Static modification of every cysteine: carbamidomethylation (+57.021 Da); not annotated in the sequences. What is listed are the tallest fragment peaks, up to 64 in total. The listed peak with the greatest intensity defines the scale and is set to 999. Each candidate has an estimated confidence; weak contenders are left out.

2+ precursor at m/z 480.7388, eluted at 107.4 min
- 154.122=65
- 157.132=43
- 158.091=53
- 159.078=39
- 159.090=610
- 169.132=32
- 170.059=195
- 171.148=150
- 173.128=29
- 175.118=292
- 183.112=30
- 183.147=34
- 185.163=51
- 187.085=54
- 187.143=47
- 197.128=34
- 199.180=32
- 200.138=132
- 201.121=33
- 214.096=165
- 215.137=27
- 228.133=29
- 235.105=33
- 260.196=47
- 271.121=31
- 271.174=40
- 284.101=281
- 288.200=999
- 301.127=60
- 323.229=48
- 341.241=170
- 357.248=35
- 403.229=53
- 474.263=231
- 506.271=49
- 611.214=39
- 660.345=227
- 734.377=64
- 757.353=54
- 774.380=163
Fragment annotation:
y1-NH3	158.091
imm(W)	159.090
y1	175.118
y2-NH3	271.174
b2-NH3	284.101
y2	288.200
b2	301.127
y3	403.229
y4	474.263
y5	660.345
y6-NH3	757.353
y6	774.380
Best hit: WNWADLR, almost certain, 99%
Cleavages seen: 6 of 6; Neutral mass: 959.463 Da

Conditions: The digesting enzyme was trypsin. These spectra were measured on Q Exactive.